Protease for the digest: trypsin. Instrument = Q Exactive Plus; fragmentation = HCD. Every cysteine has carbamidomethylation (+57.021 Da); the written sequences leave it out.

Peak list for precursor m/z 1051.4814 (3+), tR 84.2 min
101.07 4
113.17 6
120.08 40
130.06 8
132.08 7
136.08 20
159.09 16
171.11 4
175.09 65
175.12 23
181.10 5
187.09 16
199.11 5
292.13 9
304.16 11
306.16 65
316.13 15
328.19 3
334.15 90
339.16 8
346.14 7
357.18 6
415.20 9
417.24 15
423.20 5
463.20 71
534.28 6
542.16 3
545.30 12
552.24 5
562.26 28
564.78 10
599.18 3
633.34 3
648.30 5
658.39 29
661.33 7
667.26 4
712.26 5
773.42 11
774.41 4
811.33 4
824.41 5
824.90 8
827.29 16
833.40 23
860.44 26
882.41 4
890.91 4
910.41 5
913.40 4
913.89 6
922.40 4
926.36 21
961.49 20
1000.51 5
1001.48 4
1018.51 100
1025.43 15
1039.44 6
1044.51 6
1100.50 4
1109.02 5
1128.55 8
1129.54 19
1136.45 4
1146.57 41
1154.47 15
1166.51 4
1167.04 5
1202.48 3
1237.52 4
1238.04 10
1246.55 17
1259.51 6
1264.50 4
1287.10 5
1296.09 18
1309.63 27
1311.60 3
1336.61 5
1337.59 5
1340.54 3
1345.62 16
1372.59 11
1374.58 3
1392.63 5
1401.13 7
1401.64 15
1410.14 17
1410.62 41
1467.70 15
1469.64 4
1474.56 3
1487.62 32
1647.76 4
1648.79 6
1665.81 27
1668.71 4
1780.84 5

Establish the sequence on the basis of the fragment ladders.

The neutral mass calculated from the precursor m/z 1051.4814 and charge 3+ is 3151.422 Da.

The y ions, taken from the C-terminus, build up from water plus a proton (19.018):
y1 175.12: +156.10 = R
y2 304.16: +129.04 = E
y3 417.24: +113.08 = L/I
y4 545.30: +128.06 = Q
y5 658.39: +113.09 = L/I
y6 773.42: +115.03 = D
y7 860.44: +87.02 = S
y8 961.49: +101.05 = T
y9 1018.51: +57.02 = G
y10 1146.57: +128.06 = Q
y11 1309.63: +163.06 = Y
y13 1467.70: +158.07 = perhaps A + S, or G + T (order unknown)
y15 1665.81: +198.11 = perhaps P + T (order unknown)
y16 1780.84: +115.03 = D
Last y ion to MH+: 1371.59 = a stretch that the mass alone does not identify

b series, read from the N-terminus, beginning at a proton (1.007):
b2 334.15: +333.14 = perhaps F + W (order unknown)
b3 463.20: +129.05 = E
b4 562.26: +99.06 = V
b5 661.33: +99.07 = V
b? 1202.48: +541.15 = a stretch that the mass alone does not identify
b? 1259.51: +57.03 = G
b? 1372.59: +113.08 = L/I
b? 1487.62: +115.03 = D

Reading, N- to C-terminus: [333.14 Da]EVV[541.15 Da]GLD[198.11 Da][158.07 Da]YQGTSDLQLER (unresolved stretches are given as masses). I and L are not distinguished.

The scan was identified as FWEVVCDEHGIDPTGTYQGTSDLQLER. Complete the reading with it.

333.14 Da is FW, whose residues add up to 333.148.
541.15 Da is C[+57.0215]DEH, whose residues add up to 541.159.
198.11 Da is PT, whose residues add up to 198.100.
158.07 Da is GT, whose residues add up to 158.069.
Total: 3151.419 Da calculated, 3151.422 Da from the precursor.

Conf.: very high
Interpreted peaks: Imm-Q at 101.07 | Imm-F at 120.08 | Imm-Y at 136.08 | Imm-W at 159.09 | internal GI at 171.11 | y1 at 175.12 | internal PT-H2O at 181.10 | internal PT at 199.11 | internal YQ at 292.13 | y2 at 304.16 | a2 at 306.16 | internal WE at 316.13 | internal EVV at 328.19 | b2 at 334.15 | internal DLQ at 357.18 | internal WEV at 415.20 | y3 at 417.24 | internal HGID at 423.20 | b3 at 463.20 | internal CDEH at 542.16 | y4 at 545.30 | b4 at 562.26 | y10-H2O++ at 564.78 | a5 at 633.34 | internal PTGTYQ at 648.30 | y5 at 658.39 | b5 at 661.33 | y6 at 773.42 | y15-NH3++ at 824.90 | y15++ at 833.40 | y7 at 860.44 | y16-NH3++ at 882.41 | y16++ at 890.91 | b16++ at 922.40 | y8 at 961.49 | y9-H2O at 1000.51 | y9-NH3 at 1001.48 | y9 at 1018.51 | y19++ at 1044.51 | y20-NH3++ at 1100.50 | y20++ at 1109.02 | y10-H2O at 1128.55 | y10-NH3 at 1129.54 | y10 at 1146.57 | b9 at 1202.48 | y22-NH3++ at 1238.04 | y22++ at 1246.55 | b10 at 1259.51 | y23++ at 1296.09 | y11 at 1309.63 | y24-H2O++ at 1336.61 | y24++ at 1345.62 | b11 at 1372.59 | y25-H2O++ at 1401.13 | y25-NH3++ at 1401.64 | y25++ at 1410.14 | y13 at 1467.70 | b12 at 1487.62 | y15-NH3 at 1648.79 | y15 at 1665.81 | y16 at 1780.84